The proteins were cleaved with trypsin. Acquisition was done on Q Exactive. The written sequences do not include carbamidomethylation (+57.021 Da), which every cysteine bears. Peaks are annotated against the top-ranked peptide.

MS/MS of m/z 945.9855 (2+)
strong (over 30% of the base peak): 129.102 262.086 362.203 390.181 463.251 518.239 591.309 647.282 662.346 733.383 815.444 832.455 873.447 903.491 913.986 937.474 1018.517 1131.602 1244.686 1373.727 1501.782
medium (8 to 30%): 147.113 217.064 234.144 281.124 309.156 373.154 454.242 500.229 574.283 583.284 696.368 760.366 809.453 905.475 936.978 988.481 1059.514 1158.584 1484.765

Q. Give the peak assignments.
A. y1-H2O at 129.102, y1 at 147.113, y2 at 234.144, b2 at 262.086, y4 at 362.203, b3-NH3 at 373.154, b3 at 390.181, b4-CH4SO at 454.242, y5 at 463.251, b4-H2O at 500.229, b4 at 518.239, y6-NH3 at 574.283, b5-CH4SO at 583.284, y6 at 591.309, b5 at 647.282, y7 at 662.346, b6-CH4SO at 696.368, y8 at 733.383, b6 at 760.366, b7-CH4SO at 809.453, y16²⁺ at 815.444, y9 at 832.455, b7 at 873.447, y10 at 903.491, precursor-CH4SO²⁺ at 913.986, precursor-H2O²⁺ at 936.978, precursor-NH3²⁺ at 937.474, b8 at 988.481, y11 at 1018.517, b9 at 1059.514, y12 at 1131.602, b10 at 1158.584, y13 at 1244.686, y14 at 1373.727, y15-NH3 at 1484.765, y15 at 1501.782

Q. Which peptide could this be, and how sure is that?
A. M[+15.9949]NKQELIDAVAAQTGASK
ID confidence: 0.99

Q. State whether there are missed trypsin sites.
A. Uncut after K3; total 1.

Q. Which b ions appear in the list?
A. b2, b3, b4, b5, b6, b7, b8, b9 and b10.

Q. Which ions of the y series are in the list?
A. y1, y2, y4, y5, y6, y7, y8, y9, y10, y11, y12, y13, y14, y15 and y16.

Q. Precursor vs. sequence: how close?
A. Compared with the calculated m/z (945.9831), the error amounts to +2.5 ppm.